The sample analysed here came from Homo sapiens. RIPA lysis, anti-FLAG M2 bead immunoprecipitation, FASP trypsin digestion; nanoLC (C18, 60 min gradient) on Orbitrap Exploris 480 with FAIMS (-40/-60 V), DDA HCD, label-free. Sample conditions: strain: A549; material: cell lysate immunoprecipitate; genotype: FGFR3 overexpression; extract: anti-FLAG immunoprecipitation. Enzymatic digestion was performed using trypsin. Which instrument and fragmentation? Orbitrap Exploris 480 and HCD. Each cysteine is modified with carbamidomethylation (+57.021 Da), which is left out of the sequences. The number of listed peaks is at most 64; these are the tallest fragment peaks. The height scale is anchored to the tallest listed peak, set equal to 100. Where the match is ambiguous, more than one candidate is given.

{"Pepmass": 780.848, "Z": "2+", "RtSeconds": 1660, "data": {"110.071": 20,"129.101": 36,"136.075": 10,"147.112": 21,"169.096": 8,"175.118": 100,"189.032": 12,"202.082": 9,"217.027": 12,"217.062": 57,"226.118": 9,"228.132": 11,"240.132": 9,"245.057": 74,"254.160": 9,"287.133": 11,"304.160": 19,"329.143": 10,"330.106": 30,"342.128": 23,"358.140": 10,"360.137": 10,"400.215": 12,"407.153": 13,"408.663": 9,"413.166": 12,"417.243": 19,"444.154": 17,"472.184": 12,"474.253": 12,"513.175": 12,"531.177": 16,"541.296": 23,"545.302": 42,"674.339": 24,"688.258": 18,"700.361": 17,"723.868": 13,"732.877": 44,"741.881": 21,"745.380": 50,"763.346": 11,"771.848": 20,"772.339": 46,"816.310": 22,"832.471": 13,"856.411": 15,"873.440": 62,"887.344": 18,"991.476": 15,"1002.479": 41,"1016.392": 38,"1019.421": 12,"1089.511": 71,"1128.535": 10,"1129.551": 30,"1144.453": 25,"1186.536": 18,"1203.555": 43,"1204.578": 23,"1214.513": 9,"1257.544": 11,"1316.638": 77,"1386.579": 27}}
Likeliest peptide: M(+15.99)D(-18.01)LNSEQAEQLER
Match probability: 0.90
Chemical formula: C62H101N19O26S | Calculated mass: 1559.6886 Da | Matched intensity: 65% | Bonds covered: 11 of 12 | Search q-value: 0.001 | Protein: Protein FAM98B (FAM98B, Q52LJ0) | Protein positions: 197-209 | Protein's organism: Homo sapiens | Observed mass: 1559.681 Da | Order taken from the database: M1-D2
Marked peaks: y1 = 175.118 | internal NS = 202.082 | a2 = 217.062 | internal LN = 228.132 | b2 = 245.057 | y2-NH3 = 287.133 | y2 = 304.160 | internal EQA = 329.143 | b3 = 358.140 | y3-NH3 = 400.215 | y3 = 417.243 | b4 = 472.184 | y4 = 545.302 | y5 = 674.339 | b6 = 688.258 | y6 = 745.380 | precursor-H2O^2 = 771.848 | precursor-NH3^2 = 772.339 | b7 = 816.310 | y7-NH3 = 856.411 | y7 = 873.440 | b8 = 887.344 | y8 = 1002.479 | b9 = 1016.392 | y9 = 1089.511 | b10 = 1144.453 | y10-NH3 = 1186.536 | y10 = 1203.555 | b11 = 1257.544 | y11 = 1316.638 | b12 = 1386.579